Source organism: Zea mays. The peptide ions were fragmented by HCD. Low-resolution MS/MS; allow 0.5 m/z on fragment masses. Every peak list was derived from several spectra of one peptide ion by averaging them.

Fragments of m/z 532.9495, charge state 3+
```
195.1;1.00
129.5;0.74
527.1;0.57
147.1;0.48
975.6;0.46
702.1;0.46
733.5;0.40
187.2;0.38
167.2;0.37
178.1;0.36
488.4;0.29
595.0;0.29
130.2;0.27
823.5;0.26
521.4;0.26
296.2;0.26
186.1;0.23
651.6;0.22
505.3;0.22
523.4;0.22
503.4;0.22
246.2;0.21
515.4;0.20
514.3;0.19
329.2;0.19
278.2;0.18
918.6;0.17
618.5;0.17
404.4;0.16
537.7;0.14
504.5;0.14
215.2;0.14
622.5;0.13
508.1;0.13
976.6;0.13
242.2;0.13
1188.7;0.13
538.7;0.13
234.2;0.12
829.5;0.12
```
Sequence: GHTINVGGKDDVSAVK (prob. 99%)
Formula: C67H113N21O24 | Theoretical neutral mass: 1595.8267 Da | Share of listed intensity explained: 68%
Peak assignments: 130.2 y1-NH3, 147.1 y1, 167.2 a2, 195.1 b2, 246.2 y2, 278.2 b3-H2O, 296.2 b3, 404.4 y4, 488.4 y10(2+), 503.4 y5, 505.3 b5-H2O, 514.3 y15(3+), 523.4 b5, 527.1 precursor-H2O(3+), 537.7 y11(2+), 595.0 y12(2+), 618.5 y6, 622.5 b6, 651.6 y13(2+), 702.1 y14(2+), 733.5 y7, 918.6 y9, 975.6 y10, 976.6 y10 iso1, 1188.7 y12